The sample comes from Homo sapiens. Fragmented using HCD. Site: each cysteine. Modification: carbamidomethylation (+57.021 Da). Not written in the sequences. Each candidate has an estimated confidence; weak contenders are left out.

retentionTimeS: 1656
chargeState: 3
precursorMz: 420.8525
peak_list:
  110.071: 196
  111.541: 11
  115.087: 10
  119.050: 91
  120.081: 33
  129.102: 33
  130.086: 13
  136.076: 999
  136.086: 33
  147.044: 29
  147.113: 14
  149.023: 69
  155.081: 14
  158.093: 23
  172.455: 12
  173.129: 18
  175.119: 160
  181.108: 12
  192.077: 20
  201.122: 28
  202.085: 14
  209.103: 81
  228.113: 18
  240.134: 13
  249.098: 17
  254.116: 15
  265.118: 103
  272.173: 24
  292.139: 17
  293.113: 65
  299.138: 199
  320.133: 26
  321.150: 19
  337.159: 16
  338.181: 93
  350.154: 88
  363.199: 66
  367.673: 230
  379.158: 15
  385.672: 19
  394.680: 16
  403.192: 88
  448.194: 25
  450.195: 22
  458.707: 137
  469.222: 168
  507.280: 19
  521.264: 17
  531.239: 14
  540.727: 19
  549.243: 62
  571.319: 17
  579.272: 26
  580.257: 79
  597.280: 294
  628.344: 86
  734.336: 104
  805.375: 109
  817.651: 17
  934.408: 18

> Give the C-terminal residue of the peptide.
R, arginine.

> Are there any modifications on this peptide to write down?
No reportable modification.

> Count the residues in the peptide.
Residues: 9.

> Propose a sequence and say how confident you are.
{"YYEAHQMYR": 0.99}

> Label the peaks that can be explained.
y1 at 175.119, y2 at 338.181, y3 at 469.222, y4 at 597.280, y5 at 734.336, y5^2+ at 367.673, y6 at 805.375, y6^2+ at 403.192, y7 at 934.408, y8^2+ at 549.243, y1-NH3 at 158.093, y2-NH3 at 321.150, y4-H2O at 579.272, y4-NH3 at 580.257, y6-NH3^2+ at 394.680, y7-H2O^2+ at 458.707, y8-NH3^2+ at 540.727, internal AH-CO at 181.108, internal AH at 209.103, internal YE-CO at 265.118, internal YE at 293.113, internal AHQ at 337.159, imm(H) at 110.071, imm(Y) at 136.076

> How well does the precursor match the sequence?
The deviation from the calculated m/z of 420.8537 is -2.9 ppm.

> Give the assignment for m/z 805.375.
You are looking at y6 at m/z 805.375, which corresponds to the last 6 residues (AHQMYR), charge 1+.